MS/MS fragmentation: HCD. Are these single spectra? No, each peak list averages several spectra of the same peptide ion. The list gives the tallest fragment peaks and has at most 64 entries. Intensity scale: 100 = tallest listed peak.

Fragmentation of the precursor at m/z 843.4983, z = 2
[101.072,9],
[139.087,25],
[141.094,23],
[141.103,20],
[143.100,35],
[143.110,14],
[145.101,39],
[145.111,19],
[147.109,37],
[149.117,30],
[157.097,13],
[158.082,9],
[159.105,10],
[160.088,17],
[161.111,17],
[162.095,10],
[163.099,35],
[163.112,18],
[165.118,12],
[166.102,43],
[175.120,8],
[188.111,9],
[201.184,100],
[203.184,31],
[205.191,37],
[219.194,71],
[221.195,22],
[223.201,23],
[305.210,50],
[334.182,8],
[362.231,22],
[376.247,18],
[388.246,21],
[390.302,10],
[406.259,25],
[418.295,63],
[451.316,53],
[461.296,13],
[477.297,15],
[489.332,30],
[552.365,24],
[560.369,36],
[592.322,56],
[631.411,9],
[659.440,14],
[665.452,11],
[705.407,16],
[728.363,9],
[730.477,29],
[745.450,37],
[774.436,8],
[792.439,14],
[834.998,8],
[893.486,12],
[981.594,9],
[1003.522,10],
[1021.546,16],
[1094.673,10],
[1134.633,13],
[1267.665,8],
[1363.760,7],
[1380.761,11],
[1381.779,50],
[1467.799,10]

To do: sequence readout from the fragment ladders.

Since the precursor at m/z 843.4983 has charge 2+, its neutral mass is 1684.982 Da.

The y ladder begins at 19.018 (water plus a proton) and is read from the C-terminus:
y1 451.316: +432.298 = K(+304.21)
y2 552.365: +101.049 = T
y3 665.452: +113.087 = L/I
y(n) 981.594: +316.142 = a stretch of undetermined residues
y(n) 1094.673: +113.079 = L/I
Intact peptide (MH+) less the final y ion: 591.32 = tentatively T + W, after taking off the terminal +304.21, order unknown

With a proton (1.007) as the starting point, the b ladder from the N-terminus reads:
b1 406.259: +405.252 = T with the terminal +304.21
b2 477.297: +71.038 = A
b3 592.322: +115.025 = D
b4 705.407: +113.085 = L/I
b5 792.439: +87.032 = S
b6 893.486: +101.047 = T
b7 1021.546: +128.060 = Q
b8 1134.633: +113.087 = L/I
Gap between the last b ion and the whole peptide (MH+, less water): 533.35 = tentatively K(+304.21) + T, order unknown

So the match is (+304.21)-TADLSTQLTK(+304.21), and its mass works out to 1684.982 Da. The steps do not tell L from I, so the letters chosen there are not shown by the ladders.

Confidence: 0.99
Labelled peaks: b3 = 592.322, y1 = 451.316, whole tag = 305.210, b1 = 406.259, y2 = 552.365, b4 = 705.407, b7 = 1021.546, b2 = 477.297, b5 = 792.439, b8 = 1134.633, b6 = 893.486, y3 = 665.452, y7 = 1094.673, y6 = 981.594, immonium Q = 101.072, b5-H2O = 774.436